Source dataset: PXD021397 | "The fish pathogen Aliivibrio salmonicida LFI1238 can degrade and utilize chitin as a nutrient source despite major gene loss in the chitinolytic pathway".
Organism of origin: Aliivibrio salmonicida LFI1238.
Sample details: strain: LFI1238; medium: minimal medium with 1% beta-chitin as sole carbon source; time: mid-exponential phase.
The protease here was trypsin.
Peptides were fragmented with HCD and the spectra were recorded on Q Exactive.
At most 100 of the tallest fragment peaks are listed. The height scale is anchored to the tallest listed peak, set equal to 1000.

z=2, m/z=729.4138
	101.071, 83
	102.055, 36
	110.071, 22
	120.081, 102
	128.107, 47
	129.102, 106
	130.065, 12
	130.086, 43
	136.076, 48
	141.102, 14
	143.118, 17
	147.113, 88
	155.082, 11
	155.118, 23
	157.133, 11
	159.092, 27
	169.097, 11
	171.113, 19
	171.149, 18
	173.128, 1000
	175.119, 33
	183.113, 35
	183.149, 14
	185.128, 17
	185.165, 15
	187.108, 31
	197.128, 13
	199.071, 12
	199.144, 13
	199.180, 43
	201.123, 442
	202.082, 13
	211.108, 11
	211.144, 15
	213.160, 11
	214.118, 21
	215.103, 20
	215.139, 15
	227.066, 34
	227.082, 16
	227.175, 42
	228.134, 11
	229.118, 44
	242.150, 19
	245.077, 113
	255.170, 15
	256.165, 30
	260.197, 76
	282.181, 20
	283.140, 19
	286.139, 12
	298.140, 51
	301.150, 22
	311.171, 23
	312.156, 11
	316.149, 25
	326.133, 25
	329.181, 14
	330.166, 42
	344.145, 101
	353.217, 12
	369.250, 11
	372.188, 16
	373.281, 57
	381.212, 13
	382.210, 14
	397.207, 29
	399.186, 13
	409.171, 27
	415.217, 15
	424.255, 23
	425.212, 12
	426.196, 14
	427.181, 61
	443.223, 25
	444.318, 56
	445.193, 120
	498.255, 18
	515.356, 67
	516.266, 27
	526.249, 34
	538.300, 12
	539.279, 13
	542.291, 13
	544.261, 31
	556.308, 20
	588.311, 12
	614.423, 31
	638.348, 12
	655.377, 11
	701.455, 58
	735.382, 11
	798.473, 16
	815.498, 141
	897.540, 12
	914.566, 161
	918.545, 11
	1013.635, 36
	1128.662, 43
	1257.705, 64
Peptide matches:
* TVEDVVNSVAALLK: 99%
Modified residues: none; Monoisotopic mass: 1456.8137 Da; Precursor mass error: -0.5 ppm; Bond coverage: 12 of 13; Protein match: Acyl carrier protein (acpP, B6EI49); Position in protein: 70-83; Protein's organism: Aliivibrio salmonicida; Order not shown by the fragments: T1-V2
Labelled peaks: imm(E) = 102.055, y1-H2O = 129.102, y1-NH3 = 130.086, internal-VA-CO = 143.118, y1 = 147.113, internal-AL-CO = 157.133, internal-SV-H2O = 169.097, internal-VA = 171.113, internal-VV-CO = 171.149, a2 = 173.128, b2-H2O = 183.113, internal-AL = 185.128, internal-SV = 187.108, internal-VV = 199.144, internal-LL-CO = 199.180, b2 = 201.123, internal-NS = 202.082, internal-VE-H2O = 211.108, internal-VN = 214.118, internal-DV = 215.103, internal-ED-H2O = 227.066, internal-LL = 227.175, internal-VE = 229.118, internal-VAA = 242.150, internal-ED = 245.077, internal-AAL = 256.165, y2 = 260.197, internal-VNS-H2O = 283.140, internal-VNS = 301.150, b3-H2O = 312.156, internal-VED-H2O = 326.133, internal-SVAA = 329.181, b3 = 330.166, internal-VED = 344.145, internal-AALL = 369.250, internal-NSVA = 372.188, y3 = 373.281, b4-H2O = 427.181, y4 = 444.318, b4 = 445.193, y5 = 515.356, a5 = 516.266, b5-H2O = 526.249, b5 = 544.261, y6 = 614.423, y7 = 701.455, y8-NH3 = 798.473, y8 = 815.498, y9-NH3 = 897.540, y9 = 914.566, y10 = 1013.635, y11 = 1128.662, y12 = 1257.705